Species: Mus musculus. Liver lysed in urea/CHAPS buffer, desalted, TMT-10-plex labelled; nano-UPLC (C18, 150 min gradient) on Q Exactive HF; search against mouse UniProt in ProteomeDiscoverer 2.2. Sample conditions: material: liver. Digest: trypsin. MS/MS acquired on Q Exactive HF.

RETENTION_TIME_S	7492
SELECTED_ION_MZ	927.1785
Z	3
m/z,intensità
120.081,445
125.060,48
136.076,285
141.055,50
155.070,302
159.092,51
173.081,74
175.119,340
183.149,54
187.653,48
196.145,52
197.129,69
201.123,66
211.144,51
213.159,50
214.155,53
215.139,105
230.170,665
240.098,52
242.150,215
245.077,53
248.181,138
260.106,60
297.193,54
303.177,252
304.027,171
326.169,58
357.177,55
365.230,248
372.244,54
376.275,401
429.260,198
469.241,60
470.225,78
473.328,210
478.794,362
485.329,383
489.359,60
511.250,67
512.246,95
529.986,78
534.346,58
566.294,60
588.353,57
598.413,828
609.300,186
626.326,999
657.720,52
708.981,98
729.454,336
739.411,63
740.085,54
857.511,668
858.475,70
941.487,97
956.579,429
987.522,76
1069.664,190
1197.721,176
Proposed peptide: [TMT6plex]-AALIMQVLQLTADQIAMLPPEQR, 90%
Error: -7.3 ppm
Share of listed intensity explained: 60%
Cleavages seen: 13 of 22
Neutral mass: 2778.514 Da
Residues whose order the peaks leave open: A1-A2, L10-I15, A16-M17, P19-E21
Assigned peaks:
175.119	y1
303.177	y2
626.326	y5
739.411	y6
941.487	y8
372.244	b2
485.329	b3
598.413	b4
729.454	b5
857.511	b6
956.579	b7
1069.664	b8
1197.721	b9
512.246	y4-NH3
609.300	y5-NH3
183.149	int(LP-CO)
197.129	int(LT-H2O)
211.144	int(LP)
213.159	int(VL)
214.155	int(LQ-CO)
215.139	int(LT)
242.150	int(LQ)
260.106	int(MQ)
357.177	int(DQI)
230.170	tag ion